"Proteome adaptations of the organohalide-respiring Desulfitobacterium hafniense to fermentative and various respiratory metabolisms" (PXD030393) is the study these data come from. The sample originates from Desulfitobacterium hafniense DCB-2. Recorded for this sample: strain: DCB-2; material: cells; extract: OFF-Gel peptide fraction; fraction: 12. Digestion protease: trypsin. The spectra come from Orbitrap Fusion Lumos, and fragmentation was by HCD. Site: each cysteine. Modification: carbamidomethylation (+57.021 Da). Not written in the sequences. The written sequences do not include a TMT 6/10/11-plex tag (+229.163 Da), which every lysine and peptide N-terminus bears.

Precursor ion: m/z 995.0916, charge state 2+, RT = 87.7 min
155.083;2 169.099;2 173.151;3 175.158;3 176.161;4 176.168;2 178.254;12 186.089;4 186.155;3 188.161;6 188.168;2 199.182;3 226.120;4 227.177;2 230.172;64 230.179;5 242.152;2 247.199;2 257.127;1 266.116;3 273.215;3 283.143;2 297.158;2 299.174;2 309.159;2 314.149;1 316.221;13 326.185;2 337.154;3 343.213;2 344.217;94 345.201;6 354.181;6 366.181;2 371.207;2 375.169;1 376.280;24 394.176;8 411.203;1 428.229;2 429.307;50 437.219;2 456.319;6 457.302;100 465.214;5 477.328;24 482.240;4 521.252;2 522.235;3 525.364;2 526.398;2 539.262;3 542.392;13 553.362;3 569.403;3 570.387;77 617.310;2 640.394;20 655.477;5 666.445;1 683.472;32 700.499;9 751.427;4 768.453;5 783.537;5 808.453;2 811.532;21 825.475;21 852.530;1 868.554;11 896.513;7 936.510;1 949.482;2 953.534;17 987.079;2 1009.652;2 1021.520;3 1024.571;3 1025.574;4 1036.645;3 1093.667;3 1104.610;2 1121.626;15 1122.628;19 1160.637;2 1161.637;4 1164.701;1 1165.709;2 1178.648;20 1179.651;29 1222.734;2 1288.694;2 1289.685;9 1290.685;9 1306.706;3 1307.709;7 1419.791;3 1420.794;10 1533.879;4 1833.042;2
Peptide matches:
1. NIILQGPAGAGQYTK (almost certain, 99%)
PTMs: only the fixed ones
Calculated mass: 1988.1461 Da
Intensity explained: 83%
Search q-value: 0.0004
Protein match: 6-phosphogluconate dehydrogenase NAD-binding (Dhaf_1318, B8G256)
Residues the ladder does not order: none
Identified fragments: [(457.302, "b2"), (344.217, "b1"), (570.387, "b3"), (230.172, "whole tag"), (429.307, "a2"), (683.472, "b4"), (1179.651, "y10 M+1"), (376.280, "y1"), (477.328, "y2"), (825.475, "y5"), (811.532, "b5"), (640.394, "y3"), (1178.648, "y10"), (1122.628, "y9 M+1"), (953.534, "y7"), (1121.626, "y9"), (316.221, "a1"), (542.392, "a3"), (868.554, "b6"), (1290.685, "y11-17 M+1"), (1289.685, "y11-17"), (896.513, "y6"), (354.181, "int QGPA"), (655.477, "a4"), (783.537, "a5"), (768.453, "y4"), (186.089, "int QG"), (482.240, "int PAGAGQ"), (751.427, "y4-17"), (1025.574, "y8 M+1"), (226.120, "int GPA"), (1419.791, "y12"), (1093.667, "b9"), (1024.571, "y8"), (1036.645, "b8"), (1306.706, "y11"), (199.182, "int II-28"), (553.362, "b3-17"), (297.158, "int PAGA"), (1160.637, "y10-18"), (227.177, "int II"), (283.143, "int QGP"), (299.174, "int LQG"), (242.152, "int LQ"), (155.083, "int GP"), (1288.694, "y11-18"), (808.453, "y5-17"), (169.099, "int PA"), (936.510, "y7-17"), (666.445, "b4-17"), (314.149, "int GAGQ"), (257.127, "int AGQ"), (1164.701, "b10")]